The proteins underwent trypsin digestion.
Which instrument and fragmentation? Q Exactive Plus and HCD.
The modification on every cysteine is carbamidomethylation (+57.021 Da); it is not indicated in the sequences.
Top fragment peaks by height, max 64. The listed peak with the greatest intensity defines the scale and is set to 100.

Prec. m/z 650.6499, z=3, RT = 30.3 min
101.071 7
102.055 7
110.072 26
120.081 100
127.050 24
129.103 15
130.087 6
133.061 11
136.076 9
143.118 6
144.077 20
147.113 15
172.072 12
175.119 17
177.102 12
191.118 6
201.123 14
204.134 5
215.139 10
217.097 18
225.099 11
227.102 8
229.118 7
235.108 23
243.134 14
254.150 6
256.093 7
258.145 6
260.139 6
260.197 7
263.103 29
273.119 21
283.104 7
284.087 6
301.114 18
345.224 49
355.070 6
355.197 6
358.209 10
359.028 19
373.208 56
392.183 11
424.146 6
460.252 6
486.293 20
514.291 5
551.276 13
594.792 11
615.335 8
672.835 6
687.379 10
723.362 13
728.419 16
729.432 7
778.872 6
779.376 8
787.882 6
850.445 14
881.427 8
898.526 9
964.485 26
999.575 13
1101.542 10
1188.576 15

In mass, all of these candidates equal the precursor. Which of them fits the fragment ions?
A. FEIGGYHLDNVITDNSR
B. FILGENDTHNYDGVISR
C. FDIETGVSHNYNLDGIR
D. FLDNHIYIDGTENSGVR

C, i.e. FDIETGVSHNYNLDGIR. Series b and y, matched ions: 2 for A, 1 for B, 14 for C and 4 for D.

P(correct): 99%
Interpreted peaks: y1+ at 175.119 | y3+ at 345.224 | y4+ at 460.252 | y6+ at 687.379 | y7+ at 850.445 | y8+ at 964.485 | y9+ at 1101.542 | y9++ at 551.276 | y10+ at 1188.576 | y10++ at 594.792 | y12++ at 672.835 | y13++ at 723.362 | y14++ at 787.882 | b2+ at 263.103 | y14-H2O++ at 778.872 | y14-NH3++ at 779.376 | a2+ at 235.108 | int DI-CO at 201.123 | int IE-CO at 215.139 | int SH at 225.099 | int DI at 229.118 | int IE at 243.134 | int TGV at 258.145 | immonium E at 102.055 | immonium H at 110.072 | immonium F at 120.081 | immonium Y at 136.076